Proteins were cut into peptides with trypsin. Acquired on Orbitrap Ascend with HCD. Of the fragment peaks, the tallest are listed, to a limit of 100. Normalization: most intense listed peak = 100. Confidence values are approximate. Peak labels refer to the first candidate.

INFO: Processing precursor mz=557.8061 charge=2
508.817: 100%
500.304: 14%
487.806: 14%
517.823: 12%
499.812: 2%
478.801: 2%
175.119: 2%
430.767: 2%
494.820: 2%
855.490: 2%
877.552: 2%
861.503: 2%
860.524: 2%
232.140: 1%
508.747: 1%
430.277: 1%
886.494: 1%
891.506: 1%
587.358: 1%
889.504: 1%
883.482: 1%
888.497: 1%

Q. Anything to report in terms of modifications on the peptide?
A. Yes, the following: a TMTpro tag on the N-terminus and phosphorylation on S3.

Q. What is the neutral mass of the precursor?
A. 1113.598 Da; that is (m/z − 1.00728) times 2.

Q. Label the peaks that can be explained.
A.
- 175.119: y1 +R
- 232.140: y2 +G
- 430.277: y4 +VV
- 883.482: b5
- 587.358: b3-98
- 508.817: parent-98^2

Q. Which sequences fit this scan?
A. {"[TMTpro]-RGS[Phospho]VVGR": "98%"}

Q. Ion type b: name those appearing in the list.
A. b5.

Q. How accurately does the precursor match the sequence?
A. The calculated m/z comes out at 557.8063, for an error of -0.4 ppm.

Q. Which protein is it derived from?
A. Sorting nexin-33 (SNX33, Q8WV41), residues 175 to 181.

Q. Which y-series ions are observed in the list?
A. y1, y2 and y4.